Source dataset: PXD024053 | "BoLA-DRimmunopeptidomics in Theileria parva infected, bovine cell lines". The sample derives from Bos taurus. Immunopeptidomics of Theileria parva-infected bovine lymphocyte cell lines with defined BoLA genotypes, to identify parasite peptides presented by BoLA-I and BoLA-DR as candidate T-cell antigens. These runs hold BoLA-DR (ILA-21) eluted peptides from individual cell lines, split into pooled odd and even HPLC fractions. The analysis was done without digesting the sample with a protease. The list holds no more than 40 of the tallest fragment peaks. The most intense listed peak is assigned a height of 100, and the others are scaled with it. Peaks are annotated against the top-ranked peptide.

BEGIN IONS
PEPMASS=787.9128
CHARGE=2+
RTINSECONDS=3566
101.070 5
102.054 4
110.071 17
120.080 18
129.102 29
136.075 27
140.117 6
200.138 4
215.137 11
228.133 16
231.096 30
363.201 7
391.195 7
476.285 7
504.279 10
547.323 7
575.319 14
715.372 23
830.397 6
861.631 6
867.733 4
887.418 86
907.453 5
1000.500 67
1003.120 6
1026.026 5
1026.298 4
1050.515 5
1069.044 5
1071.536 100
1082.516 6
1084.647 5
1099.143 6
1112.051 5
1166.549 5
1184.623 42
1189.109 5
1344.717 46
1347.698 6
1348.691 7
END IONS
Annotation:
231.096  y(2)
715.372  y(6)
830.397  y(7)
887.418  y(8)
1000.500  y(9)
1071.536  y(10)
1184.623  y(11)
228.133  b(3)
391.195  b(4)
504.279  b(5)
575.319  b(6)
1344.717  b(13)
101.070  a(2)
200.138  a(3)
363.201  a(4)
476.285  a(5)
547.323  a(6)
136.075  imm Y
Top candidate: AGVYLALGDQRLSPD (secure, 99%)
Chemical formula: C69H111N19O23
Calculated monoisotopic mass: 1573.8100 Da
Matched intensity: 75%
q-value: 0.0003
Protein: Intercellular adhesion molecule 5 (ICAM5, A0AAA9S660)
Location: 322-336
Measured neutral mass: 1573.811 Da
Stretches of unproven order: A1-V3, Q10-S13, P14-D15